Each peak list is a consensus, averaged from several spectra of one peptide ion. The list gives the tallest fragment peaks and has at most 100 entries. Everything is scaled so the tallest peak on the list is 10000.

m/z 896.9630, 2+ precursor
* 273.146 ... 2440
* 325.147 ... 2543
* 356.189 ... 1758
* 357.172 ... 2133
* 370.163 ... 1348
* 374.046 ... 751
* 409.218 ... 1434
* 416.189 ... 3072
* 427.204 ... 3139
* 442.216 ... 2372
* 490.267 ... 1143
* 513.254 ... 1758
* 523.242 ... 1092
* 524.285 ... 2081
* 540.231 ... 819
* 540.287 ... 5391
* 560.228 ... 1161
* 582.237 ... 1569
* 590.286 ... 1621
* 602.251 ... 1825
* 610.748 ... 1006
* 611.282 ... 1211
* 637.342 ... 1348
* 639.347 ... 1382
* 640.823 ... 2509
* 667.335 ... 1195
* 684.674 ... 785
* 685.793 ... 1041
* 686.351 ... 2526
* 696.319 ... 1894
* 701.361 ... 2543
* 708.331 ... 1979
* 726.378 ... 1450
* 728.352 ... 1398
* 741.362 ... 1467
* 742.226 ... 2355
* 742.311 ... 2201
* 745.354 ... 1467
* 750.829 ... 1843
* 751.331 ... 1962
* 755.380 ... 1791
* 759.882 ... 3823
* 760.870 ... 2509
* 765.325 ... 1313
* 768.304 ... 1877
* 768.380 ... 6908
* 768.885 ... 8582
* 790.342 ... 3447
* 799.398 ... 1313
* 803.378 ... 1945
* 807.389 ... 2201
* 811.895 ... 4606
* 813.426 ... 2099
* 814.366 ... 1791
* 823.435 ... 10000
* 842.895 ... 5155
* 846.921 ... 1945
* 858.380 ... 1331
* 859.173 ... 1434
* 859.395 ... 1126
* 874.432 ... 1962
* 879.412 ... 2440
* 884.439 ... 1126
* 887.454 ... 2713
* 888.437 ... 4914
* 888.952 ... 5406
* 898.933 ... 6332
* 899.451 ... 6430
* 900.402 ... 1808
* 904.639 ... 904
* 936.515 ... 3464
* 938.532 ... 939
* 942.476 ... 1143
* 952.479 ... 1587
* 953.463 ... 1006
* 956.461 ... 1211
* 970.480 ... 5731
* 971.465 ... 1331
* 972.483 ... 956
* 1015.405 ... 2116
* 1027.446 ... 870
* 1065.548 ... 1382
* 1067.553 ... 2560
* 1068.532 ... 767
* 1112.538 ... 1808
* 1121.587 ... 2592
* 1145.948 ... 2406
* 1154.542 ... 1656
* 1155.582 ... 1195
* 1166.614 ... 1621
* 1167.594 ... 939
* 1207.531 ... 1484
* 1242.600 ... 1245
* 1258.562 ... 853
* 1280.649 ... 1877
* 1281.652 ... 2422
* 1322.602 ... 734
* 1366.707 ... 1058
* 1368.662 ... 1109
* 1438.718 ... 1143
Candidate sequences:
- GLSPASNTELPSVIDHR (prob. 0.99)
Modified residues: none | Matched intensity: 43% | Order not shown by the fragments: G1-L2, A5-S6, D15-R17
Identified fragments: {"427.20": "y3 +DHR", "540.29": "y4 +I", "639.35": "y5 +V", "726.38": "y6 +S", "823.44": "y7 +P", "936.52": "y8 +L", "1065.55": "y9 +E", "1166.61": "y10 +T", "1280.65": "y11 +N", "640.82": "y11^2", "1438.72": "y13 +AS", "768.38": "y14^2 +P", "811.90": "y15^2 +S", "513.25": "b6", "728.35": "b8 +NT", "970.48": "b10 +EL", "1067.55": "b11 +P", "1154.54": "b12 +S", "1366.71": "b14 +VI", "523.24": "y4-NH3", "524.29": "y9-H2O^2", "759.88": "y14-NH3^2", "803.38": "y15-NH3^2", "952.48": "b10-H2O", "953.46": "b10-NH3", "942.48": "a10", "888.44": "p-NH3^2", "370.16": "int. PASN", "768.89": "y14^2 isotope", "888.95": "p-NH3^2 isotope", "1281.65": "y11 isotope"}

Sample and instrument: Organism: Zea mays. The fragments were produced by CID.